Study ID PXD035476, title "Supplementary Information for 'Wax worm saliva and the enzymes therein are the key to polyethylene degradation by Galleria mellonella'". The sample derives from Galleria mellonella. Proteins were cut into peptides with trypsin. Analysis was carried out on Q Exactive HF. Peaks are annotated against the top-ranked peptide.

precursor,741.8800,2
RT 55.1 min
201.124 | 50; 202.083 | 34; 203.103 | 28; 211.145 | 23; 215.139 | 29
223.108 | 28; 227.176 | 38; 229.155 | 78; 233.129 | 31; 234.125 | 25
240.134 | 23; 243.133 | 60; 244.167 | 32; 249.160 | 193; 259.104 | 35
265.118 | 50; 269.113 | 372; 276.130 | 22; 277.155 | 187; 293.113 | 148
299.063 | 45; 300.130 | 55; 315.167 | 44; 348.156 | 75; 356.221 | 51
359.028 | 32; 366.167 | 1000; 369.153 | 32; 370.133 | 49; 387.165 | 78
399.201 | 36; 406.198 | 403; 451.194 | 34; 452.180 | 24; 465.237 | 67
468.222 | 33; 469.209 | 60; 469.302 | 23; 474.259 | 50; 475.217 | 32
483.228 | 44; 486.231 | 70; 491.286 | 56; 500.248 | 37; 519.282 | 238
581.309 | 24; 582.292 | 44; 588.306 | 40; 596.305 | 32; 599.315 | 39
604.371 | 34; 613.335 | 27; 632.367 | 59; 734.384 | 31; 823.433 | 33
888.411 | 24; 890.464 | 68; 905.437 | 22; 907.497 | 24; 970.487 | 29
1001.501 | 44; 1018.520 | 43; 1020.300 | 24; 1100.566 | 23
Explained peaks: y3 (366.167), b3 (406.198), y2 (269.113), b4 (519.282), a2 (249.160), b2 (277.155), internal YE (293.113), internal SNGQ (387.165), y3-18 (348.156), b8 (890.464), y4 (465.237), internal EL (243.133), b5 (632.367), a4 (491.286), internal NGQ (300.130), internal ELL (356.221), internal LS (201.124), internal YE-28 (265.118), internal LSN (315.167), b9-17 (1001.501), b9 (1018.520), internal LL (227.176), internal NGQV (399.201), internal SNG (259.104), internal SN (202.083), a5 (604.371), internal EL-28 (215.139), b10-17 (1100.566)
Best hit: IYELLSNGQVPSY
Assignment confidence: 0.99
Mods: none; Monoisotopic mass: 1481.7402 Da; Precursor error: +3.5 ppm; Backbone bonds with an ion: 8 of 12; Species: Galleria mellonella; Measured neutral mass: 1481.745 Da; Order taken from the database: I1-Y2, S6-G8, S12-Y13